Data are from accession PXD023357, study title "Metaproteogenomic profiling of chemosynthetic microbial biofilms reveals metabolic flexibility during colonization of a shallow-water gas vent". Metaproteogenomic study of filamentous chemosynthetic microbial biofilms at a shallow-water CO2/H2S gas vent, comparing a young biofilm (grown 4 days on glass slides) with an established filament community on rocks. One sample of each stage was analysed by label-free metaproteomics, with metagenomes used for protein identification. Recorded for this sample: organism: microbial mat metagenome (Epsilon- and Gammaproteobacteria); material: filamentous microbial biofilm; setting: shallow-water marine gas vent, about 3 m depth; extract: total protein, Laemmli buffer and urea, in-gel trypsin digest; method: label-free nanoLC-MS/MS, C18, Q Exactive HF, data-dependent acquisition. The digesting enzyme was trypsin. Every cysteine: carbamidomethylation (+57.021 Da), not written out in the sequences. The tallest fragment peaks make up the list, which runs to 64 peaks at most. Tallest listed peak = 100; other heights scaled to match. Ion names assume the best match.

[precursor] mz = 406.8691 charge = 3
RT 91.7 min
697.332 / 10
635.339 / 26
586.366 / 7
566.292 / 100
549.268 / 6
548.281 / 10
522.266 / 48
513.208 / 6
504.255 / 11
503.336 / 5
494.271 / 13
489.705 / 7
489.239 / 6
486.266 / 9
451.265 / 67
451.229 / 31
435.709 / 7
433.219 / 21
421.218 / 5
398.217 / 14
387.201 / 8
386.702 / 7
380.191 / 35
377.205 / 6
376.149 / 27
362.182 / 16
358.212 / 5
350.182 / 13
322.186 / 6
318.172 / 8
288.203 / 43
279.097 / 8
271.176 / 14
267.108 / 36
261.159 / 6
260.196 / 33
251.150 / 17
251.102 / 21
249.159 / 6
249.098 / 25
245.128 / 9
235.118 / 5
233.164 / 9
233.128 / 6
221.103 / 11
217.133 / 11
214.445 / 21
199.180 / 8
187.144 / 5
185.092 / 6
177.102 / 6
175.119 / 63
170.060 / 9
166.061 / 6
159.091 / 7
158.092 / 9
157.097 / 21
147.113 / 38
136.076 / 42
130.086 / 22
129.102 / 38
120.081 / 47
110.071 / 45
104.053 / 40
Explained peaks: 104.053 is imm M | 110.071 is imm H | 136.076 is imm Y | 158.092 is y1-NH3+ | 175.119 is y1+ | 249.098 is b2-H2O+ | 251.102 is DY-CO internal | 251.150 is HL internal | 267.108 is b2+ | 271.176 is y2-NH3+ | 279.097 is DY internal | 288.203 is y2+ | 322.186 is HLA internal | 362.182 is b3-H2O+ | 380.191 is b3+ | 433.219 is b4-H2O+ | 451.229 is b4+ | 451.265 is y3+ | 494.271 is a5+ | 504.255 is b5-H2O+ | 522.266 is b5+ | 548.281 is y4-H2O+ | 549.268 is y4-NH3+ | 566.292 is y4+ | 697.332 is y5+
Leading candidate: EHLAAMDYLR - near certain
Elemental formula: C53H83N15O16S
Intensity explained: 60%
Stretches of unproven order: E1-H2